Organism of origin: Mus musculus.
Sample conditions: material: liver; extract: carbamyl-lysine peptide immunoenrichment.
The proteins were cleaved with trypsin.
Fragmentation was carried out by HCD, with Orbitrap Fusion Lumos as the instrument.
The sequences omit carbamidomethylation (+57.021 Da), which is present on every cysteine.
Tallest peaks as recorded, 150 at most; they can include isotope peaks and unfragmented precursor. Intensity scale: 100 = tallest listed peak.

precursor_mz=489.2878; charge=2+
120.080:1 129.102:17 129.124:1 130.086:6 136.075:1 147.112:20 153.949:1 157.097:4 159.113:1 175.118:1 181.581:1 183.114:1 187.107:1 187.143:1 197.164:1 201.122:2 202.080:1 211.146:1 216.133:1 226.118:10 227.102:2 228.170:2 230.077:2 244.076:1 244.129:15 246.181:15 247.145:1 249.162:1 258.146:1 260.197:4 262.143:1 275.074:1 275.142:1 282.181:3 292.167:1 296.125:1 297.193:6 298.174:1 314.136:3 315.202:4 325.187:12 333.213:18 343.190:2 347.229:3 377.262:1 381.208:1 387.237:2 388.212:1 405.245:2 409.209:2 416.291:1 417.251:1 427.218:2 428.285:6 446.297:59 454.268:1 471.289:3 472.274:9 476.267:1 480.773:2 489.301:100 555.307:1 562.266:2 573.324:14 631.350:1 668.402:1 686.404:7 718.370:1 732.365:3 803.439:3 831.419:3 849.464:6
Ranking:
  KYLPESLK (0.99)
Monoisotopic mass: 976.5593 Da
Precursor error: +1.8 ppm
Matched intensity: 24%
Bond coverage: 7 of 7
Measured neutral mass: 976.561 Da
Stretches of unproven order: none
What each peak is:
ion	m/z
y(1)-18	129.102
y(1)-17	130.086
imm. Y	136.075
y(1)	147.112
y(2)	260.197
b(2)-17	275.142
b(2)	292.167
internal PES-18	296.125
internal PES	314.136
y(3)	347.229
b(3)-18	387.237
b(3)	405.245
internal LPES	427.218
y(4)	476.267
precursor-17^2	480.773
y(5)-18	555.307
y(5)	573.324
b(5)	631.350
y(6)-18	668.402
y(6)	686.404
b(6)	718.370
y(7)	849.464